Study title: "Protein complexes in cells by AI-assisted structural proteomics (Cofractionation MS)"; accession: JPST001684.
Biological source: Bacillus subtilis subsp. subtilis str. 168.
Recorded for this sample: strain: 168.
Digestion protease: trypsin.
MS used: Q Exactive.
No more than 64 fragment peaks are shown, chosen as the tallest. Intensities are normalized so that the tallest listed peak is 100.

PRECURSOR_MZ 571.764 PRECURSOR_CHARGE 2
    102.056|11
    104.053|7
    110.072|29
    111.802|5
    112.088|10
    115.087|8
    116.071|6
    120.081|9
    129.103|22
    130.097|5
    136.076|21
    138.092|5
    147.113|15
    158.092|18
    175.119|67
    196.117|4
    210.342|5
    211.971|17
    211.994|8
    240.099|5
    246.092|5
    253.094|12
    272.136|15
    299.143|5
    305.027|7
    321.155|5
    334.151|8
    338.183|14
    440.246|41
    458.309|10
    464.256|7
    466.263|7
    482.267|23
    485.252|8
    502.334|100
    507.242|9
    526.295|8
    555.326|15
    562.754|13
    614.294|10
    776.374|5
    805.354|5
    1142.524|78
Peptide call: EQDREFYR [0.99]
PTMs: none; Bond coverage: 5 of 7; Protein: RsbT co-antagonist protein RsbRB (rsbRB, O34860); Location: 48-55
Matched peaks: 102.056: a1; 112.088: immonium R-NH3; 120.081: immonium F; 136.076: immonium Y; 158.092: y1-NH3; 175.119: y1; 240.099: b2-H2O; 321.155: y2-NH3; 338.183: y2; 485.252: y3; 507.242: y7²⁺; 614.294: y4; 805.354: b6; 1142.524: precursor